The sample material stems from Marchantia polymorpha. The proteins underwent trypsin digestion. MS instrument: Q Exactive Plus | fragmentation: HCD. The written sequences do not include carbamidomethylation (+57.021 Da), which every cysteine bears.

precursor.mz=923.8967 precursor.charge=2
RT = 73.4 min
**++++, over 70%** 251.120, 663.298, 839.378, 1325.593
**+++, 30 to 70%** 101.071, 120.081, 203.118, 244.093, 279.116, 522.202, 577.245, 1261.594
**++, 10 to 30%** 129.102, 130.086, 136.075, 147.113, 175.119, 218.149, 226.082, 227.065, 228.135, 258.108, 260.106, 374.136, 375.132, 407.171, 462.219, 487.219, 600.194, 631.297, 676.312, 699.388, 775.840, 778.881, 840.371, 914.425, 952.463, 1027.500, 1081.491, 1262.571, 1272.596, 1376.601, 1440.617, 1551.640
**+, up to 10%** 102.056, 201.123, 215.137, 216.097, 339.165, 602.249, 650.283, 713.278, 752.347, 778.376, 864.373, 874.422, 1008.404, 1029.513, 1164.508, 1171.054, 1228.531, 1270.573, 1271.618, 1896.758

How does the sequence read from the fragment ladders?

The uncharged mass of the precursor at m/z 923.8967 (2+) is 1845.779 Da.

y series | from C-terminus | start H2O + H+ (19.018):
y1 147.113: +128.095 = K
y2 218.149: +71.036 = A
y4 462.219: +244.070 = a gap, perhaps D + E, or M(+15.99) + P
y5 577.245: +115.026 = D
y6 676.312: +99.067 = V
y7 839.378: +163.066 = Y
y8 952.463: +113.085 = L/I
y9 1081.491: +129.028 = E
y10 1228.531: +147.040 = M(+15.99)
y11 1325.593: +97.062 = P
y12 1440.617: +115.024 = D
Whole peptide (MH+) minus the last y ion: 406.17 = a gap, not read here

b series read N-terminus first; origin at a proton (1.007):
b2 279.116: +278.109 = a gap, perhaps D + Y, or F + M
b3 407.171: +128.055 = Q
b4 522.202: +115.031 = D
b? 1008.404: +486.202 = a gap, not read here

From these steps alone: [278.109 Da]QDPM[Oxidation]ELYVD[244.070 Da]AK. Read L as L or I.

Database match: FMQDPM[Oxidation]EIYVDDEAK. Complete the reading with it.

The gap of 278.109 is FM, calculated 278.109.
The gap of 244.070 is DE, calculated 244.070.
Peptide mass: 1845.780 Da (calculated).

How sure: 99%
Ion assignments: 147.113 -> y1 +K, 218.149 -> y2 +A, 462.219 -> y4 +DE, 577.245 -> y5 +D, 676.312 -> y6 +V, 839.378 -> y7 +Y, 952.463 -> y8 +I, 1081.491 -> y9 +E, 1228.531 -> y10 +M[Oxidation], 1325.593 -> y11 +P, 663.298 -> y11²⁺, 1440.617 -> y12 +D, 279.116 -> b2 +FM, 407.171 -> b3 +Q, 522.202 -> b4 +D, 1008.404 -> b8, 129.102 -> y1-H2O, 130.086 -> y1-NH3, 201.123 -> y2-NH3, 1261.594 -> y11-CH4SO, 631.297 -> y11-CH4SO²⁺, 1551.640 -> y13-NH3, 775.840 -> y13-H2O²⁺, 251.120 -> a2, 216.097 -> QD-CO internal, 244.093 -> QD internal, 260.106 -> MQ internal, 374.136 -> PM[Oxidation]E internal, 375.132 -> MQD internal, 487.219 -> PM[Oxidation]EI internal, 650.283 -> PM[Oxidation]EIY internal, 101.071 -> Imm-Q, 102.056 -> Imm-E, 120.081 -> Imm-F, 136.075 -> Imm-Y